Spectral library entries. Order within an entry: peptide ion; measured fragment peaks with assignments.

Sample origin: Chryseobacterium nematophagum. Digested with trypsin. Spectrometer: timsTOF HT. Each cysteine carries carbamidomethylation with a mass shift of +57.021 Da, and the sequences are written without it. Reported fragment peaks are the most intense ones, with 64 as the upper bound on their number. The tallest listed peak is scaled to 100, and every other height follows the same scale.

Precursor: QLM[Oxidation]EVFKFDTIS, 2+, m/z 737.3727
277.083	9	?
316.127	8	?
364.148	6	internal FDT
372.158	26	b3-NH3
477.239	6	internal FDTI
492.245	6	internal KFDT
499.217	12	?
501.200	10	b4-NH3
501.205	10	?
518.234	10	b4
537.264	12	?
579.276	10	?
588.299	14	?
599.288	13	b5-H2O
600.270	24	b5-NH3
610.304	14	?
617.297	13	b5
619.295	16	b10-H2O^2
628.304	6	b10^2
634.329	8	?
639.315	14	?
653.342	7	?
675.847	10	b11-H2O^2
676.336	8	b11-NH3^2
678.346	13	?
696.873	9	?
697.363	6	?
710.373	17	y6
746.345	6	?
746.358	11	b6-H2O
752.397	11	?
763.367	8	?
806.402	16	?
810.451	6	?
857.443	37	y7
933.457	7	?
934.462	20	?
956.515	6	y8
1014.465	7	?
1039.472	6	?
1047.551	12	?
1085.551	19	y9
1100.543	6	?
1137.524	7	b9-NH3
1137.556	9	?
1143.597	8	?
1155.572	6	?
1191.618	6	?
1209.599	7	?
1220.572	15	?
1232.580	17	y10
1237.576	25	?
1237.584	35	b10-H2O
1239.645	7	?
1255.621	6	b10
1256.607	7	?
1308.654	7	?
1322.687	26	?
1340.708	8	?
1345.669	6	y11
1351.711	7	?
1368.687	7	b11
1455.724	100	?
1474.730	13	?
Assignment confidence: high, 99%